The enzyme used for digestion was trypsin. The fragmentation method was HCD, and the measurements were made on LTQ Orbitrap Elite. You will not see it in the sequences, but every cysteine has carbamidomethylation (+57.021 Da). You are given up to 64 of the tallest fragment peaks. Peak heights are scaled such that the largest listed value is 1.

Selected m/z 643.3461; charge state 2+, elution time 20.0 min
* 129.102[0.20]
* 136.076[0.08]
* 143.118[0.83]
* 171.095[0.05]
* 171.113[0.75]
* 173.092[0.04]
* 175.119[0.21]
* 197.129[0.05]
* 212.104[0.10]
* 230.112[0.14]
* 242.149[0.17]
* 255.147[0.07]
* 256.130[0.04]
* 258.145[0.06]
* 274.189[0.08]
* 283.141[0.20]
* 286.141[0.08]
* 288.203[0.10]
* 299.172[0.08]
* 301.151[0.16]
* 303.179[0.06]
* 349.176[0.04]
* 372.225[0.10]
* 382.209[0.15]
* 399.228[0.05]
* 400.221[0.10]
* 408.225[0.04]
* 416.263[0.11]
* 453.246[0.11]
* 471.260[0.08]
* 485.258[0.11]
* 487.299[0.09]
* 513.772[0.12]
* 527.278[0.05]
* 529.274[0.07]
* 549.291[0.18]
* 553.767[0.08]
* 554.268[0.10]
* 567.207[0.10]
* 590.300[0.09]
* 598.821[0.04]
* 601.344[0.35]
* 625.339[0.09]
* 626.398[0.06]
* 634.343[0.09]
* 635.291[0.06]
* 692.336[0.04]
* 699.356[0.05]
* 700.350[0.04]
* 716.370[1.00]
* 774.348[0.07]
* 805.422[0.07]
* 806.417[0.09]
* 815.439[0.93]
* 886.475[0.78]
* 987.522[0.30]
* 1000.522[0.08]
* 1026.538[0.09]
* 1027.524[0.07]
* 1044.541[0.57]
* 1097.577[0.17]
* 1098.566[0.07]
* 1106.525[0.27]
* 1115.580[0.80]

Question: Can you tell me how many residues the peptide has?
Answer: 13 residues in total.

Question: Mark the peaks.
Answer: y1 +R at 175.12, y2 +L at 288.20, y3 +Q at 416.26, y4 +A at 487.30, y5 +N at 601.34, y6 +D at 716.37, y7 +V at 815.44, y7^2+ at 408.23, y8 +A at 886.48, y9 +T at 987.52, y10 +G at 1044.54, y11 +A at 1115.58, b2 +AV at 171.11, b3 +A at 242.15, b4 +G at 299.17, b5 +T at 400.22, b6 +A at 471.26, y9-H2O^2+ at 485.26, y10-H2O at 1026.54, y10-NH3 at 1027.52, y10-H2O^2+ at 513.77, y11-H2O at 1097.58, y11-H2O^2+ at 549.29, y12-H2O^2+ at 598.82, b5-H2O at 382.21, b6-H2O at 453.25, a2 at 143.12, a5 at 372.23, precursor-H2O^2+ at 634.34, TA internal at 173.09, AGT-H2O internal at 212.10, AGT internal at 230.11, AVD internal at 286.14, AGTA internal at 301.15

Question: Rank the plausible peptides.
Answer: AVAGTAVDNAQLR
Certainty: near certain, 99%

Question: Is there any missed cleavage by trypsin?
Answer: It has none.

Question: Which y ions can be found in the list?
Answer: y1, y2, y3, y4, y5, y6, y7, y8, y9, y10 and y11.

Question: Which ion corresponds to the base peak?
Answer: Peak at m/z 716.370, assigned y6: the last 6 residues (DNAQLR), charge 1+.